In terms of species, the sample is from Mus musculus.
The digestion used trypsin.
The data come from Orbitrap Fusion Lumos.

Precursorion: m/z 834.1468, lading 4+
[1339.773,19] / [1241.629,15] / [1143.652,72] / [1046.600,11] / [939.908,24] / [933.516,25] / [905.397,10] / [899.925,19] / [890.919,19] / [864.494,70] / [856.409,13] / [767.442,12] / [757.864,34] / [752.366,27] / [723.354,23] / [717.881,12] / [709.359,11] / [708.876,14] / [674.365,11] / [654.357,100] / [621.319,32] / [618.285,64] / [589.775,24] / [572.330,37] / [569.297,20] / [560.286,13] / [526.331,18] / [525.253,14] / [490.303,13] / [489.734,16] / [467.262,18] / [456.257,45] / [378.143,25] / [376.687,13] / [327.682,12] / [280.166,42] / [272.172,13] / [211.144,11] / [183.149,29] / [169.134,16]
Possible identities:
  [+229.1629]-RAS[+79.9663]GAPEAEGPLSC[+45.9877]QSPVPIS[+79.9663]PLPTPSPR	0.99
Formula: C134[13C]4H228N37[15N]O49P2S2
Calculated mass: 3332.5539 Da
Bond coverage: 13 of 28
Protein: calcium/calmodulin-dependent protein kinase (Camk2b, Q5SVJ0)
Peaks accounted for: 272.172 (y2) | 456.257 (y4) | 654.357 (y6) | 327.682 (y6^2) | 767.442 (y7) | 864.494 (y8) | 1241.629 (y11) | 621.319 (y11^2) | 752.366 (b5) | 376.687 (b5^2) | 489.734 (b7^2) | 525.253 (b8^2) | 589.775 (b9^2) | 618.285 (b10^2) | 723.354 (b12^2) | 905.397 (b15^2) | 933.516 (y9-H3PO4) | 467.262 (y9-H3PO4^2) | 1046.600 (y10-H3PO4) | 1143.652 (y11-H3PO4) | 572.330 (y11-H3PO4^2) | 1339.773 (y13-H3PO4) | 526.331 (b3-H3PO4) | 569.297 (b10-H3PO4^2) | 674.365 (b12-H3PO4^2) | 717.881 (b13-H3PO4^2) | 757.864 (b13-H2O^2) | 856.409 (b15-H3PO4^2) | 899.925 (b16-H3PO4^2) | 939.908 (b16-H2O^2) | 183.149 (int PL-CO) | 211.144 (int PL) | 378.143 (int PIS[+79.9663])